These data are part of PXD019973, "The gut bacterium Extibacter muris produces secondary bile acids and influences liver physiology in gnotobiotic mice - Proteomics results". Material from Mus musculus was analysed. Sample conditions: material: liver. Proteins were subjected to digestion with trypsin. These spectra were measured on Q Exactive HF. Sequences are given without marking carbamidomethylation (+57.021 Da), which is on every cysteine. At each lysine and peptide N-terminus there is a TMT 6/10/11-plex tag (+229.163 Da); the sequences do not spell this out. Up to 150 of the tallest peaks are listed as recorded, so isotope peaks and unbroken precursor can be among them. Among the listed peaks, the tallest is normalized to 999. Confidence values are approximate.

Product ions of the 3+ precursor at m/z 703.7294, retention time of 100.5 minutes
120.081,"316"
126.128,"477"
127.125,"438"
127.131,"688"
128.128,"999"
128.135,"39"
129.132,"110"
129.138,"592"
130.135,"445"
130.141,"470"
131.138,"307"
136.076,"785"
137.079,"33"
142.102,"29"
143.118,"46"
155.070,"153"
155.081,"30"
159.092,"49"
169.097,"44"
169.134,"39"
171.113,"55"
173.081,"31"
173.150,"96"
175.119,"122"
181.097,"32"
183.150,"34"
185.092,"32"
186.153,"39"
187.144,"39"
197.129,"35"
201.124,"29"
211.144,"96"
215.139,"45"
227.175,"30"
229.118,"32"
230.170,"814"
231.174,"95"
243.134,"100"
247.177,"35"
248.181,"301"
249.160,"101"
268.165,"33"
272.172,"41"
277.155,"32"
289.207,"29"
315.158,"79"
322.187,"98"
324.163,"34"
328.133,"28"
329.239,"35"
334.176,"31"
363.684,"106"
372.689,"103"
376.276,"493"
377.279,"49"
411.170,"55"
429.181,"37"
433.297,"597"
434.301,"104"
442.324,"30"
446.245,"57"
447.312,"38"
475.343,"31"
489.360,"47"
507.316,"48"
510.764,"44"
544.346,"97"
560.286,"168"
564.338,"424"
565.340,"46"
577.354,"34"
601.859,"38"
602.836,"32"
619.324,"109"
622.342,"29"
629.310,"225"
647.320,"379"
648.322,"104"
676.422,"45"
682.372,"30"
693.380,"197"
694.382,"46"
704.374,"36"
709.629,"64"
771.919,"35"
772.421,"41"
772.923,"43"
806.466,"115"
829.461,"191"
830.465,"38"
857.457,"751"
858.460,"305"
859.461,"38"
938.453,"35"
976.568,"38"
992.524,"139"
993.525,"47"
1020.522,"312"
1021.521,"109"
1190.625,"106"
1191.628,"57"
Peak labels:
| m/z | ion |
|---|---|
| 376.276 | y1 |
| 433.297 | y2 |
| 564.338 | y3 |
| 693.380 | y4 |
| 806.466 | y5 |
| 976.568 | y7 |
| 446.245 | b2 |
| 560.286 | b3 |
| 647.320 | b4 |
| 857.457 | b6 |
| 1020.522 | b7 |
| 1190.625 | b9 |
| 629.310 | b4-H2O |
| 289.207 | a1 |
| 619.324 | a4 |
| 829.461 | a6 |
| 992.524 | a7 |
| 143.118 | internal IG-CO |
| 171.113 | internal IG |
| 183.150 | internal PL-CO |
| 185.092 | internal SP |
| 211.144 | internal PL |
| 215.139 | internal LE-CO |
| 227.175 | internal IL |
| 243.134 | internal LE |
| 249.160 | internal LY-CO |
| 277.155 | internal LY |
| 334.176 | internal YIG |
| 136.076 | immonium Y |
| 230.170 | cleaved tag |
| 126.128 | reporter ion |
| 127.125 | reporter ion |
| 127.131 | reporter ion |
| 128.128 | reporter ion |
| 128.135 | reporter ion |
| 129.132 | reporter ion |
| 129.138 | reporter ion |
| 130.135 | reporter ion |
| 130.141 | reporter ion |
| 131.138 | reporter ion |
| 137.079 | immonium Y iso1 |
| 231.174 | cleaved tag iso1 |
| 377.279 | y1 iso1 |
| 434.301 | y2 iso1 |
| 565.340 | y3 iso1 |
| 648.322 | b4 iso1 |
| 694.382 | y4 iso1 |
| 830.465 | a6 iso1 |
| 858.460 | b6 iso1 |
| 859.461 | b6 iso2 |
| 993.525 | a7 iso1 |
| 1021.521 | b7 iso1 |
| 1191.628 | b9 iso1 |
Ranked matches:
1) SENSPLYIGILEMGK (confidence 99%)
Calculated monoisotopic mass: 2108.1593 Da
Mass error: +3.3 ppm
Explained intensity: 81%
Bonds covered: 12 of 14
From protein: Solute carrier organic anion transporter family member 1A1 (Slco1a1, Q9QXZ6)
Protein's organism: Mus musculus
Order not shown by the fragments: S1-E2, P5-L6